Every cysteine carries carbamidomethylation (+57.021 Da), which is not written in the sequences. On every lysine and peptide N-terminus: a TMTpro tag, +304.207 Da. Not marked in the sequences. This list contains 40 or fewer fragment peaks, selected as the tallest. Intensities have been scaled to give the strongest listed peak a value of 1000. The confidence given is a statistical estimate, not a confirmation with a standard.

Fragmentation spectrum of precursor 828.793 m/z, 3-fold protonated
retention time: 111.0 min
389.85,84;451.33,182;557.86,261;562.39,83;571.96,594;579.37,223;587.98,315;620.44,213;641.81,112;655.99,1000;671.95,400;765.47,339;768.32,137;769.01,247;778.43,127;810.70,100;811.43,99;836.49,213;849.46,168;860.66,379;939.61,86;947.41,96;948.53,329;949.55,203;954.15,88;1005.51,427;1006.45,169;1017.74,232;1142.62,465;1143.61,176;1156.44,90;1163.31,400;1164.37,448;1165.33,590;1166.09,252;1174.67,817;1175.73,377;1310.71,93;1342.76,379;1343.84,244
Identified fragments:
451.33 y1
579.37 y2
765.47 y3
836.49 y4
949.55 y5
1174.67 y7
587.98 y7^2
1342.76 y9
671.95 y9^2
769.01 y11^2
778.43 b4
389.85 b4^2
849.46 b5
948.53 b6
1005.51 b7
1142.62 b8
571.96 b8^2
620.44 b9^2
1310.71 b10
655.99 b10^2
768.32 b12^2
860.66 b14^2
1017.74 b16^2
562.39 y2-17
1006.45 b7 isotope
1143.61 b8 isotope
1175.73 y7 isotope
1343.84 y9 isotope
Suggested sequence: LECAAVGHPAPQIAWQK - 0.99
PTMs: only the fixed ones
Molecular formula: C100[13C]14H180N26[15N]4O29S

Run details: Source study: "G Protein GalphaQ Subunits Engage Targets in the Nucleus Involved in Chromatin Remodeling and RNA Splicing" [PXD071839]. Sample origin: Homo sapiens. Sample conditions: strain: HEK293A; material: cells; extract: streptavidin pulldown of biotinylated proteins; multiplexed conditions: Galphaq(Q209L)-TurboID, Galphaq(wild type)-TurboID, TurboID-CaaX control. Proteins were cut into peptides with trypsin. Instrument and fragmentation method: Orbitrap Fusion, CID. Expect fragment mass errors of up to 0.5 m/z.